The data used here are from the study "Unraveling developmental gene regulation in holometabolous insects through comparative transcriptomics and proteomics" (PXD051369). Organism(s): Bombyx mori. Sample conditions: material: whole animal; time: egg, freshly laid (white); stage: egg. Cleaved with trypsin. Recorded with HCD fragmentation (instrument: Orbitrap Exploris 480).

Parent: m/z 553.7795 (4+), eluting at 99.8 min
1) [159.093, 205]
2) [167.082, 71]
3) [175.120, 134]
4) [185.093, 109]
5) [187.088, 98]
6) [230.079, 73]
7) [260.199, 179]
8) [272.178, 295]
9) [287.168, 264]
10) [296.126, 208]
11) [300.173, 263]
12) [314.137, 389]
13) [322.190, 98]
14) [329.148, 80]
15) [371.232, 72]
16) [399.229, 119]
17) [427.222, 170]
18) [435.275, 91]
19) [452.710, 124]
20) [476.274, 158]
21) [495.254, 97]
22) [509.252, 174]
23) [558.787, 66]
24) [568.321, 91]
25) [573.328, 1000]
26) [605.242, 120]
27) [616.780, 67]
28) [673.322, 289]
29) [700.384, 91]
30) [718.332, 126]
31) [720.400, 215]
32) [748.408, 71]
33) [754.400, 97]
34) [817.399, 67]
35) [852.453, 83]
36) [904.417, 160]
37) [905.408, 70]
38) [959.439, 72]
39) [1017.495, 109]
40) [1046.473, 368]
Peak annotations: 573.328 (y_5+); 314.137 (internal PSE); 272.178 (a_2+); 673.322 (b_12++); 287.168 (y_5++); 300.173 (b_2+); 720.400 (y_6+); 296.126 (internal PSE-H2O); 159.093 (immonium W); 260.199 (y_2+); 509.252 (b_9++); 427.222 (internal PSEI); 904.417 (b_8+); 476.274 (y_4+); 452.710 (b_8++); 185.093 (internal PS); 1017.495 (b_9+); 329.148 (internal VND); 230.079 (internal ND); 371.232 (y_3-H2O+); 167.082 (internal PS-H2O); 558.787 (b_10++)
Shortlist:
  LWSAGHHDIVNDFFPSEIK, 99%
Modifications: none; Formula: C103H146N26O29; Monoisotopic mass: 2211.0749 Da; Precursor error: +6.3 ppm; Backbone bonds with an ion: 9 of 18; Precursor neutral mass: 2211.089 Da; Order not shown by the fragments: L1-W2, S3-D8, N11-D12, S16-E17, I18-K19